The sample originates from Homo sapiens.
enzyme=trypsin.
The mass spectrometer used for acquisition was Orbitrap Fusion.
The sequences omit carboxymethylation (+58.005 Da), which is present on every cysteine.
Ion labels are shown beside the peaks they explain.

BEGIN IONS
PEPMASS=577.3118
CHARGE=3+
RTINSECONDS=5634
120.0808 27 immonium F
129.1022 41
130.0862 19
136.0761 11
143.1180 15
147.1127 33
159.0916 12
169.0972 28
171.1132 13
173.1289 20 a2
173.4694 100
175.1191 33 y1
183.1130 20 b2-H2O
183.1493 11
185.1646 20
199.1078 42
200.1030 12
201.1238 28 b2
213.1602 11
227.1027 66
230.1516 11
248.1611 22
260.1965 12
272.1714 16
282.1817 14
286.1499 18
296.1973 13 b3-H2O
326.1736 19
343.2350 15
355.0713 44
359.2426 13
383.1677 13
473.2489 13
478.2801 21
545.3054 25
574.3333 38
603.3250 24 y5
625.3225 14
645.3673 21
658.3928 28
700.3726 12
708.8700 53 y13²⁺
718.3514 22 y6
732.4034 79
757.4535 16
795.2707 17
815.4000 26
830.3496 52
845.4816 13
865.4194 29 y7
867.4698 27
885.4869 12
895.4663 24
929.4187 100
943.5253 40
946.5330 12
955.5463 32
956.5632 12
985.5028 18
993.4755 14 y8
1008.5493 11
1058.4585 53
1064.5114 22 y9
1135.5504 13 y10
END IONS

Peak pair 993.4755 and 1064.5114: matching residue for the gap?
The spacing comes out at 71.0359. That corresponds to alanine (A), residue mass 71.0371.

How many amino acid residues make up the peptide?
Its length is 16 residues.

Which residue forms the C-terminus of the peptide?
Arginine [R].

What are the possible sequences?
1) VTIPALAAQFN[Deamidated]GNEKR: 0.98

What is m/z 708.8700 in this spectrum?
What appears at m/z 708.8700 is y13²⁺, namely the last 13 residues (PALAAQFNGNEKR), charge 2+.

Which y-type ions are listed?
y1, y5, y6, y7, y8, y9, y10 and y13.